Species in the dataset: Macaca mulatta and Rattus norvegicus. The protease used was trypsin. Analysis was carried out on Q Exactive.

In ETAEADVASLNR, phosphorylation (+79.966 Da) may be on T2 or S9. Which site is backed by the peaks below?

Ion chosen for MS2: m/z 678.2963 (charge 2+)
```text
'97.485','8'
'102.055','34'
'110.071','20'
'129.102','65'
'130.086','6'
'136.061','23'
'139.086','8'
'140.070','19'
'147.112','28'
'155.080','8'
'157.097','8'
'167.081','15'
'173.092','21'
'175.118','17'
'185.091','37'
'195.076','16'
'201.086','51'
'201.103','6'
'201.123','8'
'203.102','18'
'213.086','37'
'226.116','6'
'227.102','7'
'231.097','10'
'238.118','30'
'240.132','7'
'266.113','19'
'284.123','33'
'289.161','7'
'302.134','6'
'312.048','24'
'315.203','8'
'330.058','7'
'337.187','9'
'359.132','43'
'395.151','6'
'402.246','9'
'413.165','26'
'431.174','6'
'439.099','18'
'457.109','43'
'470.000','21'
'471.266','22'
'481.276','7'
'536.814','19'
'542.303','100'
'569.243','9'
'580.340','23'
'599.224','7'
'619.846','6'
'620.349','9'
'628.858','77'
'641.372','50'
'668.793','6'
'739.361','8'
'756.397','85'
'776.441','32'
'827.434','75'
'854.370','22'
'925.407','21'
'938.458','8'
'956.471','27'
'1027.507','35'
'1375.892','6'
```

The ions b2+ at 231.097, y7+ at 854.370 and y8+ at 925.407 fit S9 and not T2. Assigned site S9: ETAEADVAS[+79.9663]LNR.

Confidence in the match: confident
Matched peaks: 102.055: a1+, 155.080: int TA-H2O, 173.092: int TA, 175.118: y1+, 201.086: int AE, 203.102: a2+, 213.086: b2-H2O+, 231.097: b2+, 284.123: b3-H2O+, 289.161: y2+, 302.134: b3+, 402.246: y3+, 413.165: b4-H2O+, 431.174: b4+, 471.266: y4-H3PO4+, 542.303: y5-H3PO4+, 569.243: y4+, 599.224: b6-H2O+, 641.372: y6-H3PO4+, 739.361: y6+, 756.397: y7-H3PO4+, 827.434: y8-H3PO4+, 854.370: y7+, 925.407: y8+, 956.471: y9-H3PO4+, 1027.507: y10-H3PO4+